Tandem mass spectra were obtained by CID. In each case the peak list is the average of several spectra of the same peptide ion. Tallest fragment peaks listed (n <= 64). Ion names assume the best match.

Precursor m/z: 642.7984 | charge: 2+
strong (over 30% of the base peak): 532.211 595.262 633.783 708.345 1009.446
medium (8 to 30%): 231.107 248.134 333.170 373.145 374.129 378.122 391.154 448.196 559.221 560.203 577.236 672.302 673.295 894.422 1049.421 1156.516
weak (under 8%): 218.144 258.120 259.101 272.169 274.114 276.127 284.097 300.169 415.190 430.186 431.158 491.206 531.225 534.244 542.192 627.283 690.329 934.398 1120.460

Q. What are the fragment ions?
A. 218.14 y(2), 333.17 y(3), 448.20 y(4), 595.26 y(5), 708.35 y(6), 894.42 y(7), 1009.45 y(8), 1156.52 y(9), 276.13 b(2), 391.15 b(3), 577.24 b(4), 430.19 y(4)-H2O, 258.12 b(2)-H2O, 259.10 b(2)-NH3, 373.15 b(3)-H2O, 374.13 b(3)-NH3, 559.22 b(4)-H2O, 560.20 b(4)-NH3, 672.30 b(5)-H2O, 673.30 b(5)-NH3, 934.40 b(7)-H2O, 1049.42 b(8)-H2O, 1120.46 b(9)-H2O, 248.13 a(2), 633.78 p-H2O^2, 272.17 int WL-CO, 300.17 int WL, 378.12 int FDD, 415.19 int DWL, 491.21 int LFDD

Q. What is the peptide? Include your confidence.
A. QFDWLFDDAK
Estimated probability: 99%

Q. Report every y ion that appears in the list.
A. y2, y3, y4, y5, y6, y7, y8 and y9.